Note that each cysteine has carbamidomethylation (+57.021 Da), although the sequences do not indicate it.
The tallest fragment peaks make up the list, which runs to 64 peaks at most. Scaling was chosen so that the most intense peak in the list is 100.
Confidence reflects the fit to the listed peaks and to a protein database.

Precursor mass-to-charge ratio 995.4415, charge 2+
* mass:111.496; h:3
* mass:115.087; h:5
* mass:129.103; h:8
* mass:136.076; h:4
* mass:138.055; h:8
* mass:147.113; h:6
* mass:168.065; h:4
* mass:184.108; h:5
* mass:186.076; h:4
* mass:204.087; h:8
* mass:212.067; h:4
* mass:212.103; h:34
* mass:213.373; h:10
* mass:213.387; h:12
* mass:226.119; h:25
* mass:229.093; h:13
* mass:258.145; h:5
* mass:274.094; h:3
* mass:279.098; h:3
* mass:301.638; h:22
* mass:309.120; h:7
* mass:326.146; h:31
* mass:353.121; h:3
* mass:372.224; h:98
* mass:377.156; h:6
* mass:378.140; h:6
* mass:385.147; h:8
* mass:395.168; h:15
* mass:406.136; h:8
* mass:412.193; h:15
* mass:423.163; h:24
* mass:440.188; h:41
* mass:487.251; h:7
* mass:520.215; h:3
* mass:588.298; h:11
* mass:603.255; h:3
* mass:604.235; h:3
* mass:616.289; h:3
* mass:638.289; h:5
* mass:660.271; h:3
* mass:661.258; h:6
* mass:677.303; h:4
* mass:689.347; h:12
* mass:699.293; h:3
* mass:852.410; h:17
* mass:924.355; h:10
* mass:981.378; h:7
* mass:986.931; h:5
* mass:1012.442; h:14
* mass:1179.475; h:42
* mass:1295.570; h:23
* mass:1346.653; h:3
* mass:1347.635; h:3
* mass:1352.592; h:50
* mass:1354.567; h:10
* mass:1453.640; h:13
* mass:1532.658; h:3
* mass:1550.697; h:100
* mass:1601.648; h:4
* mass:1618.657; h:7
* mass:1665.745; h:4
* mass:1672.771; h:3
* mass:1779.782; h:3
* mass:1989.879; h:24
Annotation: 147.113 -> y1, 372.224 -> y3, 487.251 -> y4, 588.298 -> y5, 689.347 -> y6, 852.410 -> y7, 1012.442 -> y8, 1295.570 -> y10, 1352.592 -> y11, 1453.640 -> y12, 1550.697 -> y13, 212.103 -> b2, 326.146 -> b3, 440.188 -> b4, 638.289 -> b6, 1618.657 -> b14, 129.103 -> y1-H2O, 258.145 -> y2-NH3, 309.120 -> b3-NH3, 423.163 -> b4-NH3, 520.215 -> b5-NH3, 677.303 -> b7-H2O, 184.108 -> a2, 412.193 -> a4, 986.931 -> prec-NH3 2+, 1989.879 -> prec, 226.119 -> internal-PQ, 229.093 -> internal-NN, 699.293 -> internal-PTGPWC, 136.076 -> immonium Y
Leading candidate: PNNNPTGPWCYTTDPQK (confidence 99%)
Modifications: only the fixed ones
Elemental formula: C86H124N24O29S
Error: -0.1 ppm
Explained intensity: 72%
Bond coverage: 13 of 16
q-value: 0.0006
Precursor neutral mass: 1988.868 Da
Residues the ladder does not order: P1-N2, P8-W9, P15-Q16

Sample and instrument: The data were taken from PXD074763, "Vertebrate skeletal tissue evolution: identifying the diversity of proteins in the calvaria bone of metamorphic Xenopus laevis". Taxonomy: Xenopus laevis. Experimental condition: material: calvaria bone (frontoparietal); time: stage NF60 (metamorphic tadpole). The proteins underwent trypsin digestion. MS used: Q Exactive HF-X. Multiply charged fragments may be listed at their singly charged m/z, since the data were charge-deconvoluted.